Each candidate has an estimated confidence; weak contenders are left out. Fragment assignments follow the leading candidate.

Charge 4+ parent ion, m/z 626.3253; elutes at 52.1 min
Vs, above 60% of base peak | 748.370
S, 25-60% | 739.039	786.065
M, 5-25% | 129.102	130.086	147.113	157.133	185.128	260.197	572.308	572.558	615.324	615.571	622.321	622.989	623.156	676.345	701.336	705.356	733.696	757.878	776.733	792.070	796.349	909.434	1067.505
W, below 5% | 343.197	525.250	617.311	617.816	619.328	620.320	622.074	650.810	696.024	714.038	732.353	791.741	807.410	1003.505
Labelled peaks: y1 +K at 147.113, y2 +L at 260.197, y5 +TEE at 619.328, y20^4 at 572.308, b12^2 at 650.810, b13^2 +T at 701.336, b14^2 +I at 757.878, b15^2 +V at 807.410, b19^3 at 705.356, b20^3 +E at 748.370, b21^3 +L at 786.065, y1-H2O at 129.102, y1-NH3 at 130.086, p-NH3^4 at 622.074, int LA-CO at 157.133, int LA at 185.128, int GATI at 343.197, y20^4 isotope at 572.558, p-NH3^4 isotope at 622.321
Assignment: TDNNRLARAC[+57.0215]GATIVNRTEELK (0.90)
Modifications: carbamidomethylation on C10; Precursor mass error: -1.9 ppm; Bond coverage: 9 of 21; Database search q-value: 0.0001; Species: Trichoplusia ni; Neutral mass: 2501.272 Da

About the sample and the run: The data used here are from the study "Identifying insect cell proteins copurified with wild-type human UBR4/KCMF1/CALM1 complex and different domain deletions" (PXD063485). Sample: Trichoplusia ni. The sample: strain: High Five cells; material: purified recombinant human UBR4/KCMF1/CALM1 complex with copurified insect proteins; extract: HisTrap affinity and size-exclusion purification. Peptides were produced with trypsin as the protease. Precursors were fragmented using HCD; instrument: Orbitrap Exploris 480.